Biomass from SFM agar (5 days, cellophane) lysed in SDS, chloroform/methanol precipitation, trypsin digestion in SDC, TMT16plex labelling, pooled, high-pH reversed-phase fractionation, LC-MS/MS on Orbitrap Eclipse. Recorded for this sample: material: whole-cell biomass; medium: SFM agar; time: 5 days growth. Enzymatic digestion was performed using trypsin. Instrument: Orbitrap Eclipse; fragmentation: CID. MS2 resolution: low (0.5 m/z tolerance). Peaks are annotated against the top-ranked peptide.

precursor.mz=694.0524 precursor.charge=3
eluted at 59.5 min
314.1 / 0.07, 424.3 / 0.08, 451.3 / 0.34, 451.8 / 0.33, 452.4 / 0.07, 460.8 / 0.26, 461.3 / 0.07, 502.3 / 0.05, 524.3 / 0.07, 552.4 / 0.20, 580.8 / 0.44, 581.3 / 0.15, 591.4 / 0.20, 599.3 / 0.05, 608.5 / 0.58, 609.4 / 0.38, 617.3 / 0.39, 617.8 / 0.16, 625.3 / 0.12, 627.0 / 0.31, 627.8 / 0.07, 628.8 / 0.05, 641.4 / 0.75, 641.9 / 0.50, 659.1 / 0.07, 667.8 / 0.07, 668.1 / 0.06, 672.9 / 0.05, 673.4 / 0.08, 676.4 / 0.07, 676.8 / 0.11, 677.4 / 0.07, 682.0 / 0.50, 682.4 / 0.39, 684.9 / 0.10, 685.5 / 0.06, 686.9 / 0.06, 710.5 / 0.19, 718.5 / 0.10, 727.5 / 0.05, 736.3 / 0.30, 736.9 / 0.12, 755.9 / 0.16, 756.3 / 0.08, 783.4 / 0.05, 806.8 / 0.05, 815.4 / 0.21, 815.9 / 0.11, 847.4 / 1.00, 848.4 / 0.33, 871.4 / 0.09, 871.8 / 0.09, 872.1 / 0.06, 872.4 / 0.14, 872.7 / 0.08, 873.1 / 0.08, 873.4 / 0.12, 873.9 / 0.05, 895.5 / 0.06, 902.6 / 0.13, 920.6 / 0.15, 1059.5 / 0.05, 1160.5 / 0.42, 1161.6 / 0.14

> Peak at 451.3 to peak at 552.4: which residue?
The step is 101.1; threonine (T) has residue mass 101.0 and matches it.

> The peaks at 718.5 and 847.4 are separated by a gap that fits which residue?
The match is glutamate (E): gap 128.9, residue mass 129.0.

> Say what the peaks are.
451.3 y1 +K(tmtpro); 552.4 y2 +T; 609.4 y3 +G; 710.5 y4 +T; 920.6 y6 +PL; 460.8 y6^2; 617.3 y9^2 +PDT; 682.0 y10^2 +E; 718.5 b5; 847.4 b6 +E; 1059.5 b8 +PD; 1160.5 b9 +T; 580.8 b9^2; 736.3 b12^2 +PLT; 815.4 b14^2 +GT; 591.4 y3-H2O; 902.6 y6-H2O; 672.9 y10-H2O^2; 676.8 b11-H2O^2; 727.5 b12-H2O^2; 755.9 b13-H2O^2; 848.4 b6 13C; 1161.6 b9 13C

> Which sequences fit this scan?
(tmtpro)-TSGPAEPDTPLTGTK(tmtpro)
Probability: 0.99

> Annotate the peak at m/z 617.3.
At m/z 617.3 the ion is y9^2, which denotes the last 9 residues (PDTPLTGTK), charge 2+.

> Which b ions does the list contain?
b5, b6, b8, b9, b12 and b14.

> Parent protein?
DUF306 domain-containing protein (KY5_3889c, A0A291QBP1), residues 154 to 168.

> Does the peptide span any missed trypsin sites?
There are none.